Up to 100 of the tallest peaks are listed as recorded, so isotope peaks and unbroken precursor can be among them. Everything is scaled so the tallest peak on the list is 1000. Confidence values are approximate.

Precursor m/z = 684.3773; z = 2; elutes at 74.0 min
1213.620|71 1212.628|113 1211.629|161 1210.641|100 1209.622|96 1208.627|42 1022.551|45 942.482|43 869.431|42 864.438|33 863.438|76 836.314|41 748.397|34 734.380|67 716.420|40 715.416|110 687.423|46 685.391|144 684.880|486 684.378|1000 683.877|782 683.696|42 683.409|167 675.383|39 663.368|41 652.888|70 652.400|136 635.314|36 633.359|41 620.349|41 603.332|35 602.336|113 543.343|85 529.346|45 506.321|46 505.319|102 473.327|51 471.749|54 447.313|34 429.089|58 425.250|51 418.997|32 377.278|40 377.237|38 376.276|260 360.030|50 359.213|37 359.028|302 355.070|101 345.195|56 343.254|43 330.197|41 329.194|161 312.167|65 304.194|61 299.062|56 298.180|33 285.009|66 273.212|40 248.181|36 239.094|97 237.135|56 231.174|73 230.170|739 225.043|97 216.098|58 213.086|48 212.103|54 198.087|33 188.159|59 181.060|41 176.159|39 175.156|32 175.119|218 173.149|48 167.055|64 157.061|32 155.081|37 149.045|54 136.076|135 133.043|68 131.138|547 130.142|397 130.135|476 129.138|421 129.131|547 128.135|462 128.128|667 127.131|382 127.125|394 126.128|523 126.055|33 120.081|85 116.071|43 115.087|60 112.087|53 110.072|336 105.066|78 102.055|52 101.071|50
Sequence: [TMT6plex]-FIEEN[Deamidated]EK[TMT6plex] (confidence 65%) / [TMT6plex]-DSLGLPPEPGR with an M+1 precursor (confidence 10%) / something else (confidence 25%)
Another sequence also explains some of the peaks.
Observed mass: 1366.740 Da
What each peak is, taking the likeliest candidate:
102.055 immonium E
120.081 immonium F
126.128 tag reporter
127.125 tag reporter
127.131 tag reporter
128.128 tag reporter
128.135 tag reporter
129.131 tag reporter
129.138 tag reporter
130.135 tag reporter
130.142 tag reporter
131.138 tag reporter
230.170 whole tag
231.174 whole tag+i
376.276 y1
377.237 b1
377.278 y1+i
505.319 y2
506.321 y2+i
602.336 y3-H2O
620.349 y3
675.383 parent-H2O(2+)
684.378 parent(2+)
684.880 parent(2+)+i
748.397 b4
863.438 b5
864.438 b5+i

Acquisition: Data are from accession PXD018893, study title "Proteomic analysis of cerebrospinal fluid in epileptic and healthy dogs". In terms of species, the sample is from Canis lupus familiaris. Sample conditions: material: cerebrospinal fluid. The digest was prepared with trypsin. Instrument for these spectra: Q Exactive Plus.